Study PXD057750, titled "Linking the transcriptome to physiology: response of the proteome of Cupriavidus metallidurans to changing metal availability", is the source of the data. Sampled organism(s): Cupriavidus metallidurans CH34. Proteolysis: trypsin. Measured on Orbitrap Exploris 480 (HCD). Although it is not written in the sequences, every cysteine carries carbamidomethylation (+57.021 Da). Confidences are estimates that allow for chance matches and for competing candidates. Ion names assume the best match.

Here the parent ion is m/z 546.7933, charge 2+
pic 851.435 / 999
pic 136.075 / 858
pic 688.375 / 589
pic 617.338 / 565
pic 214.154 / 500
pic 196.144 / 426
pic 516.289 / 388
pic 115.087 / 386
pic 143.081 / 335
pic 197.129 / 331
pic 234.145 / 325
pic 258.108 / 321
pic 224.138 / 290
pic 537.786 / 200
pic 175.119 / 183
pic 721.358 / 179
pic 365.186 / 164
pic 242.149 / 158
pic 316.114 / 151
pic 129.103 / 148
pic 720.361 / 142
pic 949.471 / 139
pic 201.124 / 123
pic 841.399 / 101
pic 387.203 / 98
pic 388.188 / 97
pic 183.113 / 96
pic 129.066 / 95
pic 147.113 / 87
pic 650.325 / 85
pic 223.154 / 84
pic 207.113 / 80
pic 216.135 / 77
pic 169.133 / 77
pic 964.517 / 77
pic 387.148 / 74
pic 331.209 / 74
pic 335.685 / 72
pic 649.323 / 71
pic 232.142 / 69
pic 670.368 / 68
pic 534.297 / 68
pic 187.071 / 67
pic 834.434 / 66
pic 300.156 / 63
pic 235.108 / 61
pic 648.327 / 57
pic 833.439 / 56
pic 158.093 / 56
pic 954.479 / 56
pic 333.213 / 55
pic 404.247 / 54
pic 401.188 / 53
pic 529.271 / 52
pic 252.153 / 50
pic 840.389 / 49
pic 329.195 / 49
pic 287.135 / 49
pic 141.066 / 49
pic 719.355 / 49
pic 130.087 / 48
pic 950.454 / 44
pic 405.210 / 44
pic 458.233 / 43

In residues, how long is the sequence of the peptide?
It has 10 residues.

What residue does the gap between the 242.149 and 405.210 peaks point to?
gap=163.061; residue=tyrosine (Y); residue mass=163.063

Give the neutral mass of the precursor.
Applying (m/z − 1.00728) × 2 yields 1091.572 Da.

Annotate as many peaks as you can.
y1 (175.12), y2 (232.14), y3 (331.21), y5 (516.29), y6 (617.34), y7 (688.38), y8 (851.44), y9 (964.52), b2 (242.15), b3 (405.21), y1-17 (158.09), y7-18 (670.37), y7-18^2 (335.69), b2-18 (224.14), b3-18 (387.20), b3-17 (388.19), b4-18 (458.23), a2 (214.15), prec-18^2 (537.79), internal-YA-28 (207.11), internal-YA (235.11), internal-TGQ (287.14), imm(Y) (136.08)

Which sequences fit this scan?
QLYATGQVGR
Match confidence: 99%
Close rivals: n/a